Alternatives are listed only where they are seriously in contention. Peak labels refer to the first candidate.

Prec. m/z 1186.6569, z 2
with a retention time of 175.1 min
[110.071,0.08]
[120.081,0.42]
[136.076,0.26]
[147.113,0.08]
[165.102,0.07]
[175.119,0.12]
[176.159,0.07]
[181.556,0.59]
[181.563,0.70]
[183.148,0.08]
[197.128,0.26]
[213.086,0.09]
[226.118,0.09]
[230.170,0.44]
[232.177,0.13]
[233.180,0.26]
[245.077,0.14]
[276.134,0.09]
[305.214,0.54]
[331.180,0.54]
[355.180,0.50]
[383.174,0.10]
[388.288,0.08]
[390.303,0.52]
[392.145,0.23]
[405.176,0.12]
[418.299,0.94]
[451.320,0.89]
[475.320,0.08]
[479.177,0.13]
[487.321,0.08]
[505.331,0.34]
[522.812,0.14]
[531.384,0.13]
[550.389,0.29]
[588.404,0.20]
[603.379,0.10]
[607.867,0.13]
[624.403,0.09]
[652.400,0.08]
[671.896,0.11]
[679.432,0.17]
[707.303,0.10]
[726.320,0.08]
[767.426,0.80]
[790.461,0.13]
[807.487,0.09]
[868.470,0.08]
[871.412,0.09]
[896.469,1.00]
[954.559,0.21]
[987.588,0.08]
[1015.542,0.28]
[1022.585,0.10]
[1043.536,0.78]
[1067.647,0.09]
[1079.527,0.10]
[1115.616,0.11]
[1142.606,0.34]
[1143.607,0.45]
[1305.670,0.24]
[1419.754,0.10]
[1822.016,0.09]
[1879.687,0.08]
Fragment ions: 451.320: y1 +K(tmtpro), 550.389: y2 +V, 679.432: y3 +E, 807.487: y4 +Q, 954.559: y5 +F, 1067.647: y6 +I, 418.299: b1 +(tmtpro)-I, 505.331: b2 +S, 652.400: b3 +F, 767.426: b4 +D, 896.469: b5 +E, 1043.536: b6 +F, 1142.606: b7 +V, 1305.670: b8 +Y, 790.461: y4-NH3, 487.321: b2-H2O, 390.303: a1, 624.403: a3, 868.470: a5, 1015.542: a6, 245.077: internal DE, 276.134: internal FQ, 392.145: internal FDE, 405.176: internal FQE, 479.177: internal SFDE, 120.081: imm F, 136.076: imm Y, 305.214: whole tag, 1143.607: b7 M+1
Best candidate: (tmtpro)-ISFDEFVYIFQEVK(tmtpro)
Estimated probability: 99%
Modifications: a TMTpro tag on the N-terminus and a TMTpro tag on K14 | Theoretical neutral mass: 2371.2961 Da | Precursor mass error: +1.3 ppm | Matched intensity: 62% | Bonds covered: 13 of 13 | Measured neutral mass: 2371.299 Da

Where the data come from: Sample from Homo sapiens. Conditions of this sample: strain: HEK293T; material: cell lysate; extract: DBIA-labelled cysteine peptides, streptavidin enrichment. The digestion used trypsin. Instrument: Orbitrap Eclipse, HCD.